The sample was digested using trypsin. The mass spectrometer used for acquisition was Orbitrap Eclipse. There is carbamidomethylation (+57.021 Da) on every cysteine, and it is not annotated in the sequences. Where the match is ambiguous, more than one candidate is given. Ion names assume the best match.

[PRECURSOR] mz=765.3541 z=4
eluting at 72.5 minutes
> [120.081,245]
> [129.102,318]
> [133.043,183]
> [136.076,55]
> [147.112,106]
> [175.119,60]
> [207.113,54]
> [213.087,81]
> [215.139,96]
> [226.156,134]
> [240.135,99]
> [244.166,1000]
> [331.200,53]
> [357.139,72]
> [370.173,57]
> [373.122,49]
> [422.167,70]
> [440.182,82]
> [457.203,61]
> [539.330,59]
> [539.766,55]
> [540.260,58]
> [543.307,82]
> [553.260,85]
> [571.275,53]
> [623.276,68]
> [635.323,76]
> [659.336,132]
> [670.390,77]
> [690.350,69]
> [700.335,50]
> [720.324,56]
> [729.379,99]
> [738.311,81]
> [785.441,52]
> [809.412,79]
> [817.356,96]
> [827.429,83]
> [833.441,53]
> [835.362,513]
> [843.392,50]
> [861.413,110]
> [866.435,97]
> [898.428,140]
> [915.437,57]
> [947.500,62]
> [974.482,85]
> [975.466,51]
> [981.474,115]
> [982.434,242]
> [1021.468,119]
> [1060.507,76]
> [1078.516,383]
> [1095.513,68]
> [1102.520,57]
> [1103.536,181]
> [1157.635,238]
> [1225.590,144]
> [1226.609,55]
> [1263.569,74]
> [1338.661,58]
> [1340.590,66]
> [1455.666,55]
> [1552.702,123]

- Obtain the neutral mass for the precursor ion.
  It is 3057.387 Da, since (m/z − 1.00728) × 4 gives that value.

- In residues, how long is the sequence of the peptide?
  It has 29 residues.

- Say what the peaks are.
  244.166	y2
1078.516	y10
129.102	y1-18
120.081	imm(F)
982.434	y28^3
133.043	imm(C(cam))
1103.536	b11
1225.590	y11
898.428	y17^2
226.156	y2-18
981.474	y9
147.112	y1
729.379	y7
866.435	y8
215.139	a2
974.482	b10
827.429	b9
543.307	y5
213.087	internal-PD
809.412	b9-18
1060.507	y10-18
1263.569	b12
357.139	internal-PDGS
623.276	b12-18^2
457.203	internal-PGGSAS
1338.661	y12
370.173	internal-PGGSA
539.766	y10^2
571.275	internal-PDGSTI

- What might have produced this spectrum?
  1. IEKPGGSASFECPDGSTIFPDHADALDPK 90%

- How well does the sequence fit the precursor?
  The m/z should be 765.3579 in theory, so the error is -5.0 ppm.